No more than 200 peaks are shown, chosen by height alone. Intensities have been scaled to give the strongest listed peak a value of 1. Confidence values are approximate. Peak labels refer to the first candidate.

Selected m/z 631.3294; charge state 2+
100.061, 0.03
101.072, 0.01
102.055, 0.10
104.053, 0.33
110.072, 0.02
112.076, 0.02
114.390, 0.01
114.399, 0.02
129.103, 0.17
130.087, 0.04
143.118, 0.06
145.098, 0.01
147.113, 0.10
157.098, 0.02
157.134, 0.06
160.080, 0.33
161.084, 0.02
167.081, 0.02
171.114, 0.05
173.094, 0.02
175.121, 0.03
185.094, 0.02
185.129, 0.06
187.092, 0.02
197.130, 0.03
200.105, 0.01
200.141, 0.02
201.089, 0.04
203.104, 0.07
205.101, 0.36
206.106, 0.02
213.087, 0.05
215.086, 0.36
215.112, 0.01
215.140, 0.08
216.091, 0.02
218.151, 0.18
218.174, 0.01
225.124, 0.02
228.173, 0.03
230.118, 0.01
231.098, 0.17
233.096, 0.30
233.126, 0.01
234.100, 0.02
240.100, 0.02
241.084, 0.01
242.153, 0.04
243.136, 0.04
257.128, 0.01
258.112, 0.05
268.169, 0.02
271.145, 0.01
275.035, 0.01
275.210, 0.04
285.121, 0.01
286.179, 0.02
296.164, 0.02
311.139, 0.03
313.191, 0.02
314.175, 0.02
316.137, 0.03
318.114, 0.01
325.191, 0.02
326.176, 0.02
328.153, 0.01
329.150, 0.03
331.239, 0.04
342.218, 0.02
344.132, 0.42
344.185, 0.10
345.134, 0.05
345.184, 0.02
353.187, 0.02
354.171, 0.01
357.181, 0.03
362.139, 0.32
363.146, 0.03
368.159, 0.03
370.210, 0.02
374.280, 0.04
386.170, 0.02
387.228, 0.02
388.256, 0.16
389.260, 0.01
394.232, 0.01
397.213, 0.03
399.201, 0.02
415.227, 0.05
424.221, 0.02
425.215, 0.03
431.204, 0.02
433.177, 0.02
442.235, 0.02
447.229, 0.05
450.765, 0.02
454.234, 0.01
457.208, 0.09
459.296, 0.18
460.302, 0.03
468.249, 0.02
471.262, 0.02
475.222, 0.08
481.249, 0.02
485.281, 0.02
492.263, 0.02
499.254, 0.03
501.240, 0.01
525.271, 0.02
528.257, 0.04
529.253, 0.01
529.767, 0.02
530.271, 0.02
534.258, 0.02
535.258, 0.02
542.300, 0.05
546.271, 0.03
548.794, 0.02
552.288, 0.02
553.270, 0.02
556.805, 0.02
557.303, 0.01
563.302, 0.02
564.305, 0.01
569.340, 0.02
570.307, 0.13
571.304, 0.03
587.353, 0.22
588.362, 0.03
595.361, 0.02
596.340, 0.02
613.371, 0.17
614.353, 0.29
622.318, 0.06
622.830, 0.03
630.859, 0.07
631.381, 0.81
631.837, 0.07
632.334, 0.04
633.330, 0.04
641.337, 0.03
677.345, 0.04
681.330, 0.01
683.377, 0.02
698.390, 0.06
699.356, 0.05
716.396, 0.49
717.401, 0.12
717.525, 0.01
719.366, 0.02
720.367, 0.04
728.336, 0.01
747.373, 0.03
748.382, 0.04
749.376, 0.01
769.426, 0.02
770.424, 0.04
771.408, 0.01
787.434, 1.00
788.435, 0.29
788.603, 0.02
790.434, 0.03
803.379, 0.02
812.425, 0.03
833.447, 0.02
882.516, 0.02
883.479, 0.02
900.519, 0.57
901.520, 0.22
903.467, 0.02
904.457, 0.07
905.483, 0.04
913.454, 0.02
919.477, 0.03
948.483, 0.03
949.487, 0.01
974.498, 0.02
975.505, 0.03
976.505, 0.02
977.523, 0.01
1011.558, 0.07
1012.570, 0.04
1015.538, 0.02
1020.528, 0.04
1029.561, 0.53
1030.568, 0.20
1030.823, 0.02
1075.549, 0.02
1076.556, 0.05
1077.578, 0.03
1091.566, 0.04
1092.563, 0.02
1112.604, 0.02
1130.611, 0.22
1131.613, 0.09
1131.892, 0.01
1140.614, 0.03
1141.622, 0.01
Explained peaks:
ion	m/z
y1	175.121
y4	492.263
y5	563.302
y6	677.345
y7	790.434
y8	919.477
y9	1020.528
y10	1091.566
b2	171.114
b3	242.153
b8	770.424
y5-17	546.271
b4-18	325.191
b5-18	454.234
a2	143.118
precursor-17(2+)	622.830
immonium E	102.055
y10 isotope	1092.563
Top hit: AVATELNAGPYR
Certainty: good, 90%
Runners-up: none
Chemical formula: C55H88N16O18 | Calculated mass: 1260.6463 Da | Precursor error: -1.6 ppm | Share of listed intensity explained: 5% | Bond coverage: 8 of 11 | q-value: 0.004

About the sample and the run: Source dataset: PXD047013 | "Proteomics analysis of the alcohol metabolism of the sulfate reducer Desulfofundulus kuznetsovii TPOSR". This one is from Desulfofundulus sp. TPOSR. Experimental condition: strain: TPOSR (DSM 110707); genome: GCF_011393055.1; material: cells; treatment: lactate (20 mM) as electron donor; time: mid-exponential phase. Enzyme: trypsin. Fragmentation by HCD; spectra measured on Orbitrap Exploris 480.